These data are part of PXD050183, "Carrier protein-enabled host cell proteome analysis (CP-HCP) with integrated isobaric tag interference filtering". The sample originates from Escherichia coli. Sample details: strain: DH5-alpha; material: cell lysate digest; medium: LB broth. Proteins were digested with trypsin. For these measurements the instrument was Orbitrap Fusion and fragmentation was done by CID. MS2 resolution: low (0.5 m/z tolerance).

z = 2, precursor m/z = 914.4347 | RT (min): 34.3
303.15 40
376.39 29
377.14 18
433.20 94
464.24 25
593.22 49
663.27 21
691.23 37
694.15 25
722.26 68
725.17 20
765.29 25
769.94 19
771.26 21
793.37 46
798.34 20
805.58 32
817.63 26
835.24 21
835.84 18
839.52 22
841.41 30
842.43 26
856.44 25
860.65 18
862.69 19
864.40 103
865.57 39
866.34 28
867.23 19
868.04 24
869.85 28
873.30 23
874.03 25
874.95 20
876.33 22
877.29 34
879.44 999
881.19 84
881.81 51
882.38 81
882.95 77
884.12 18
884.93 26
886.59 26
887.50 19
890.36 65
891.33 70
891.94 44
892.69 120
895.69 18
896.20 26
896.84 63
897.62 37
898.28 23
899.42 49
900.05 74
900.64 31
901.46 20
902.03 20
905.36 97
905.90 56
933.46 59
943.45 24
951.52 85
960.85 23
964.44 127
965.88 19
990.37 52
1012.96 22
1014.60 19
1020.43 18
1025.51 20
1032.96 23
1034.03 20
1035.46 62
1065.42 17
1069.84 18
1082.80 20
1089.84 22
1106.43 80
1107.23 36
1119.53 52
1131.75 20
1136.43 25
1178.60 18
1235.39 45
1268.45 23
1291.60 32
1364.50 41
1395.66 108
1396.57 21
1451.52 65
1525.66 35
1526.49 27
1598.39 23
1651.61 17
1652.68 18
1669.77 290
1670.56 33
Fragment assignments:
- y(2) +QR, 303.15
- y(5) +MQE, 691.23
- y(6) +W, 877.29
- y(7) +S, 964.44
- y(8) +A, 1035.46
- y(9) +A, 1106.43
- y(11) +EE, 1364.50
- y(12) +S, 1451.52
- b(2) +[+229.1629]-FS, 464.24
- b(3) +E, 593.22
- b(4) +E, 722.26
- b(5) +A, 793.37
- b(6) +A, 864.40
- b(7) +S, 951.52
- b(9) +WM, 1268.45
- b(10) +Q, 1396.57
- b(11) +E, 1525.66
- b(7)-H2O, 933.46
- b(8)-H2O, 1119.53
- a(5), 765.29
- precursor-H2O²⁺, 905.36
- b(6)+i, 865.57
- y(9)+i, 1107.23
- b(11)+i, 1526.49
Match: [+229.1629]-FSEEAASWMQEQR, probability 0.99
PTMs: a TMT 6/10/11-plex tag on the N-terminus
Matched intensity: 25%
Bond coverage: 11 of 12
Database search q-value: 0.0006
Protein: Chaperone SurA (surA, P0ABZ8)
Location: 406-418
Observed mass: 1826.855 Da
Order not fixed by the main ion series: Q12-R13